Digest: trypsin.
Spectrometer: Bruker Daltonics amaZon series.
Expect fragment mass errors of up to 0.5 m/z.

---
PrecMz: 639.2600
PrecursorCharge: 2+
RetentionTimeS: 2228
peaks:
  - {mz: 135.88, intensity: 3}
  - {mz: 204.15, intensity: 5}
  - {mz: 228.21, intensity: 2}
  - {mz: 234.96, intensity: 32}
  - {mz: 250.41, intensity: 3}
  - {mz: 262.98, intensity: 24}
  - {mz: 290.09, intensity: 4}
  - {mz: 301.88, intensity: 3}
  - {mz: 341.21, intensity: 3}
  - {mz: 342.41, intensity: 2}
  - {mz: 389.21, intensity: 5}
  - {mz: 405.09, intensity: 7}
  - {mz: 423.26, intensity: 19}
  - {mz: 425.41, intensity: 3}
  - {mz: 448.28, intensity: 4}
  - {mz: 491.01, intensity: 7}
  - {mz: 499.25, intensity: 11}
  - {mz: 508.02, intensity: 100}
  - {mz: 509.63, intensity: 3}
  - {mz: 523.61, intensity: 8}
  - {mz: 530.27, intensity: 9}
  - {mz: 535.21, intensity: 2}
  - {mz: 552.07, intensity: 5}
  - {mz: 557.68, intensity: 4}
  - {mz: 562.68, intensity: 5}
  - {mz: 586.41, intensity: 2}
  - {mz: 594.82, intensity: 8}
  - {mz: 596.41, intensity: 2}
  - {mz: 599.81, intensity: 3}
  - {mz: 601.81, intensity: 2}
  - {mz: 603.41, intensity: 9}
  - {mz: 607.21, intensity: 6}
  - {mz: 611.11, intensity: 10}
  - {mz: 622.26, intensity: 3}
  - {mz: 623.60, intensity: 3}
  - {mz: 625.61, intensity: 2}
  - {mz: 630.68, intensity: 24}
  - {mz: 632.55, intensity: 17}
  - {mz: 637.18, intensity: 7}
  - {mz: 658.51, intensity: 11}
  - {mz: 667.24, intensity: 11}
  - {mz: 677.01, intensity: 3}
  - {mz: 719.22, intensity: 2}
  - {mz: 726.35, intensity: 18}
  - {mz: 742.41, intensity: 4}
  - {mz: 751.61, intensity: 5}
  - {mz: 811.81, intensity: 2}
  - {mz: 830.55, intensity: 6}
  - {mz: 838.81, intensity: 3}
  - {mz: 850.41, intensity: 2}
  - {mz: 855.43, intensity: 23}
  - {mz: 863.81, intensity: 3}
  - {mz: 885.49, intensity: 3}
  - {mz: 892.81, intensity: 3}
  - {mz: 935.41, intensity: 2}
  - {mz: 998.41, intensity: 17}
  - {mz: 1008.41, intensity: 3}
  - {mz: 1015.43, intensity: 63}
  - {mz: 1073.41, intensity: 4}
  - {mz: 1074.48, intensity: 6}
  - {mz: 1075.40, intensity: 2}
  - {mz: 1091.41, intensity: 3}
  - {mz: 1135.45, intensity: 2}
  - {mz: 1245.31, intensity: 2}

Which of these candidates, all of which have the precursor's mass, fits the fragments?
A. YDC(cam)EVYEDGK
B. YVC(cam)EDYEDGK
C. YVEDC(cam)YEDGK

B fits best.

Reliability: 0.99
Ion assignments: y2 = 204.15, b3 = 423.26, y4 = 448.28, y8-H2O++ = 499.25, y8++ = 508.02, b5 = 667.24, y6 = 726.35, y7 = 855.43, y8-NH3 = 998.41, y8 = 1015.43, b8 = 1074.48, b8 isotope = 1075.40